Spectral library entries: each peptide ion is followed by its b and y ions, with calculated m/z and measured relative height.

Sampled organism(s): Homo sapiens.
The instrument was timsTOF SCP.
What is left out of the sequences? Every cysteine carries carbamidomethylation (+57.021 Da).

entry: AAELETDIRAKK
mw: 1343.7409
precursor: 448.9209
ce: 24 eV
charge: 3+
mz_values: [272.12, 275.21, 308.22, 365.73, 385.21, 416.26, 480.78, 502.35, 535.78, 537.32, 601.84, 615.43, 637.36, 730.33, 730.46, 831.50, 960.55]
intensity_values: [396, 295, 415, 496, 57, 390, 754, 57, 679, 603, 999, 339, 496, 126, 276, 584, 138]
label: ["b3", "y2", "y5²⁺", "y6²⁺", "b4", "y7²⁺", "y8²⁺", "y4", "b10²⁺", "y9²⁺", "y10²⁺", "y5", "y11²⁺", "b7", "y6", "y7", "y8"]

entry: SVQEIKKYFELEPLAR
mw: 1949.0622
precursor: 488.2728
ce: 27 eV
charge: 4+
mz_values: [246.16, 315.17, 359.24, 414.23, 444.21, 456.29, 557.29, 585.34, 626.83, 698.42, 796.42, 813.48]
intensity_values: [680, 439, 999, 577, 103, 853, 413, 362, 413, 439, 327, 258]
label: ["y2", "b3", "y3", "y7²⁺", "b4", "y4", "b5", "y5", "b10²⁺", "y6", "b13²⁺", "b7"]

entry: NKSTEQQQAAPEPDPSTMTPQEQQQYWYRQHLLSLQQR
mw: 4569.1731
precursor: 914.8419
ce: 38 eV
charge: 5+
mz_values: [408.70, 431.22, 472.73, 508.24, 543.76, 544.32, 560.27, 592.29, 631.35, 639.87, 688.33, 721.40, 744.44, 814.44, 816.38, 857.52, 895.98, 994.58, 1015.48, 1086.52, 1265.14]
intensity_values: [860, 530, 625, 495, 452, 521, 556, 321, 269, 999, 460, 530, 539, 730, 825, 217, 521, 174, 625, 539, 469]
label: ["b7²⁺", "b4", "b8²⁺", "b9²⁺", "b10²⁺", "y4", "b5", "b11²⁺", "y5", "y10²⁺", "b6", "y11²⁺", "y6", "y12²⁺", "b7", "y7", "y13²⁺", "y8", "b9", "b10", "y19²⁺"]

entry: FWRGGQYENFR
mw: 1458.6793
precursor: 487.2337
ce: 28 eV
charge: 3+
mz_values: [322.19, 366.68, 436.23, 448.21, 547.28, 563.77, 565.27, 604.30, 656.81, 728.34, 732.36, 895.42, 913.42, 970.44]
intensity_values: [397, 184, 903, 345, 478, 999, 691, 448, 455, 507, 426, 316, 507, 66]
label: ["y2", "b6²⁺", "y3", "b7²⁺", "b4", "y9²⁺", "y4", "b5", "y10²⁺", "y5", "b6", "b7", "y7", "y8"]

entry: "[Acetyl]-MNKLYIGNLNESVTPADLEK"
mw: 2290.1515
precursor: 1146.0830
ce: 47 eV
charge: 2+
mz_values: [389.24, 416.20, 504.27, 529.28, 575.30, 672.36, 692.34, 773.40, 805.43, 862.45, 872.47, 959.50]
intensity_values: [546, 906, 509, 666, 379, 999, 518, 472, 92, 426, 204, 250]
label: ["y3", "b3", "y4", "b4", "y5", "y6", "b5", "y7", "b6", "b7", "y8", "y9"]

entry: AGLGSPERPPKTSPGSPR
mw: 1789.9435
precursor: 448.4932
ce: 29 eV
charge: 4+
mz_values: [272.17, 359.20, 416.23, 463.76, 513.28, 590.33, 600.31, 701.36, 703.38, 746.90, 775.41, 1023.56]
intensity_values: [755, 767, 488, 453, 558, 558, 999, 465, 662, 604, 929, 453]
label: ["y2", "y3", "y4", "y9²⁺", "y5", "y11²⁺", "y6", "y7", "y13²⁺", "y14²⁺", "y15²⁺", "y10"]

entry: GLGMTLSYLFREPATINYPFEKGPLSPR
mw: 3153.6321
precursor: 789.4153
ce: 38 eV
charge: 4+
mz_values: [228.13, 272.17, 313.68, 359.17, 359.20, 377.73, 442.25, 460.22, 472.29, 515.79, 564.31, 569.34, 573.31, 626.36, 645.85, 660.34, 684.85, 702.87, 733.38, 754.46, 759.41, 809.93, 823.40, 845.45, 883.50, 893.98, 936.49, 1014.52, 1030.57, 1127.62, 1348.22]
intensity_values: [821, 441, 552, 447, 288, 343, 576, 441, 264, 643, 472, 662, 325, 736, 999, 239, 374, 405, 349, 392, 411, 159, 313, 362, 221, 435, 313, 110, 116, 392, 349]
label: ["b3", "y2", "y6²⁺", "b4", "y3", "y7²⁺", "y8²⁺", "b5", "y4", "y9²⁺", "y10²⁺", "y5", "b6", "y6", "y11²⁺", "b7", "b12²⁺", "y12²⁺", "b13²⁺", "y7", "y13²⁺", "y14²⁺", "b8", "y15²⁺", "y8", "y16²⁺", "b9", "b18²⁺", "y9", "y10", "y23²⁺"]